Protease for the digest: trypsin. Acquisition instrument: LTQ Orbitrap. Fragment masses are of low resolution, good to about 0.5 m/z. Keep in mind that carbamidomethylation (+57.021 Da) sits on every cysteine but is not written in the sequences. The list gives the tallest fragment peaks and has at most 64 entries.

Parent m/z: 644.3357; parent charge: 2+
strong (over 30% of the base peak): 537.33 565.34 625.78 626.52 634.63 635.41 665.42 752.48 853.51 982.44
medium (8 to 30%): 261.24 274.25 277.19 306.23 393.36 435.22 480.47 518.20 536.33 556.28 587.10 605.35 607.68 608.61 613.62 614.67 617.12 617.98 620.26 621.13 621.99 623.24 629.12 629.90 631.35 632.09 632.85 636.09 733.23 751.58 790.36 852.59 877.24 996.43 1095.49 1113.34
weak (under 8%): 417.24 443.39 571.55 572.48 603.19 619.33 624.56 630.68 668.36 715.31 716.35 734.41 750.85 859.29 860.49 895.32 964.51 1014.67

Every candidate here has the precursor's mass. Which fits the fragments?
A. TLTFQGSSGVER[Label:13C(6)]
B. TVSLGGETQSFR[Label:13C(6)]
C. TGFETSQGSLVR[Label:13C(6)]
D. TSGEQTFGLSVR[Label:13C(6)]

C

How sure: 99%
Fragment ions: precursor-18^2 635.41, y8 853.51, y7 752.48, y5 537.33, y9 982.44, y6 665.42, y10^2 565.34, b4 435.22, b5 536.33, y4 480.47, b5-18 518.20, y3 393.36, b6-18 605.35, b8-18 790.36, b3 306.23, y9-18 964.51, b9 895.32, b4-18 417.24